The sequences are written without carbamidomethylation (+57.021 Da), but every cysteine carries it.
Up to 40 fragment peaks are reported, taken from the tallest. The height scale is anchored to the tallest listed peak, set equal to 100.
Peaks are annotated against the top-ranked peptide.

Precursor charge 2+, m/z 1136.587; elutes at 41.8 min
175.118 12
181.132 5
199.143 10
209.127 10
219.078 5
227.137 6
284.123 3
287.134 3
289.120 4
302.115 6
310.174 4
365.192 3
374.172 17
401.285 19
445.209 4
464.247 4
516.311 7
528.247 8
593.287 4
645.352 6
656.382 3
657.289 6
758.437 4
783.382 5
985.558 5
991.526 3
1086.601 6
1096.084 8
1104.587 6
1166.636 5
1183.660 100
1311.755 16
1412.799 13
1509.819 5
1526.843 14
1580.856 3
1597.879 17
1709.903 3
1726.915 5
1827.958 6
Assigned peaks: 175.118: y1; 401.285: y3; 516.311: y4; 645.352: y5; 758.437: y6; 985.558: y8; 1086.601: y9; 1183.660: y10; 1311.755: y11; 656.382: y11++; 1412.799: y12; 1526.843: y13; 1597.879: y14; 1726.915: y15; 1827.958: y16; 227.137: b2; 374.172: b3; 445.209: b4; 1166.636: y10-NH3; 1509.819: y13-NH3; 1580.856: y14-NH3; 1709.903: y15-NH3; 209.127: b2-H2O; 310.174: b3-CH4SO; 528.247: b5-H2O; 657.289: b6-H2O; 199.143: a2; 1104.587: p-CH4SO++; 219.078: int(M(ox)A); 287.134: int(ANT)
Suggested sequence: (ac)-AIM(ox)ATEANTKPTNLIEDILR
Match confidence: 0.85
Alternatives: n/a
Modified residues: acetylation on the N-terminus and oxidation on M3
Molecular formula: C97H166N26O34S
Monoisotopic mass: 2271.1780 Da
Taxon: Flavobacterium johnsoniae
Measured neutral mass: 2271.159 Da
Stretches of unproven order: A1-I2, N13-L14

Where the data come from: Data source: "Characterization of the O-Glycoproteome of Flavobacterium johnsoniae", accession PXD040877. Taxonomy: Flavobacterium johnsoniae UW101. The proteins had been digested by trypsin. The peptides were measured on Orbitrap Fusion Lumos.